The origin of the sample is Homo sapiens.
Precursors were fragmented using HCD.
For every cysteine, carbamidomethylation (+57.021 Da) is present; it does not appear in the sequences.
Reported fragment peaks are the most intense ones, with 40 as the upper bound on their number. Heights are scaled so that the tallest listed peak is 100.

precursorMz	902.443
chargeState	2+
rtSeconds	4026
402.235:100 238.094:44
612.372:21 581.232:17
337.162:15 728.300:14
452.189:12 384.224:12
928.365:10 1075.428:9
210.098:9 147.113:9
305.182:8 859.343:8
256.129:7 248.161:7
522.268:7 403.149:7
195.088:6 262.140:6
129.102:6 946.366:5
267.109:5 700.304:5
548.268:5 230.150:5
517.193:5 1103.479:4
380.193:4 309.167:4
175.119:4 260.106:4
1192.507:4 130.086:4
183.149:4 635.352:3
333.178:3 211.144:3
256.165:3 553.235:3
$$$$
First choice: (carb)-GHVDEFMSFVPIPGTK
Est. probability: 99%
Mods: carbamylation on the N-terminus
Elemental formula: C82H122N20O24S
Explained intensity: 84%
From protein: Protein-arginine deiminase type-2 (PADI2, Q9Y2J8)
Protein positions: 470-485
Taxon: Homo sapiens
Precursor neutral mass: 1802.871 Da
Order not fixed by the main ion series: G1-H2, F9-V10, P11-I12
Peaks accounted for: 147.113 -> y1+, 248.161 -> y2+, 305.182 -> y3+, 402.235 -> y4+, 612.372 -> y6+, 238.094 -> b2+, 337.162 -> b3+, 452.189 -> b4+, 581.232 -> b5+, 728.300 -> b6+, 859.343 -> b7+, 946.366 -> b8+, 1192.507 -> b10+, 129.102 -> y1-H2O+, 130.086 -> y1-NH3+, 230.150 -> y2-H2O+, 384.224 -> y4-H2O+, 928.365 -> b8-H2O+, 1075.428 -> b9-H2O+, 210.098 -> a2+, 309.167 -> a3+, 553.235 -> a5+, 700.304 -> a6+, 183.149 -> internal PI-CO, 211.144 -> internal PI, 256.129 -> internal PGT